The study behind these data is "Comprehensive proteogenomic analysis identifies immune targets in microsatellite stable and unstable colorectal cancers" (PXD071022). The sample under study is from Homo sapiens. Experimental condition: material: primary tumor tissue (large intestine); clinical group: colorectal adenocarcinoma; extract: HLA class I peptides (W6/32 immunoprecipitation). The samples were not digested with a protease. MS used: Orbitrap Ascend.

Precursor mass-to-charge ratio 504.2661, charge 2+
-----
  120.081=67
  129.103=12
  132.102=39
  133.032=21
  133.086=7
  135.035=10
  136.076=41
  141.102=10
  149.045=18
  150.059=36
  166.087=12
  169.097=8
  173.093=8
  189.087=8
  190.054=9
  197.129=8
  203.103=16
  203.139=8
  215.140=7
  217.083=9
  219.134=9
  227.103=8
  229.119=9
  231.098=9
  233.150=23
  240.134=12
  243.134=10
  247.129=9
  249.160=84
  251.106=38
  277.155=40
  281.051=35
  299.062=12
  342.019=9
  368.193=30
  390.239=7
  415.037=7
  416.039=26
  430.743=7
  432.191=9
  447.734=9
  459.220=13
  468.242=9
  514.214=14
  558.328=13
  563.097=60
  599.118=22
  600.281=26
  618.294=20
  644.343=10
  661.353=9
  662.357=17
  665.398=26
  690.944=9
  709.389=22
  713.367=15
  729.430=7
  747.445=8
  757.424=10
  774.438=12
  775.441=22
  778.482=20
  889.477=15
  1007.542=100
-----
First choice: IYLPAAQTM (prob. 0.99)
Chemical formula: C46H74N10O13S; Mass error: +1.9 ppm; Intensity explained: 32%; Protein's organism: Homo sapiens; Precursor neutral mass: 1006.518 Da; Order not fixed by the main ion series: I1-Y2, P4-A5, A6-Q7
Annotated peaks: 136.076 [immonium Y], 150.059 [y1], 240.134 [int. PAA], 249.160 [a2], 251.106 [y2], 277.155 [b2], 368.193 [int. PAAQ], 390.239 [b3], 432.191 [y4-H2O], 558.328 [b5], 600.281 [y6-H2O], 618.294 [y6], 713.367 [y7-H2O], 729.430 [a7], 757.424 [b7]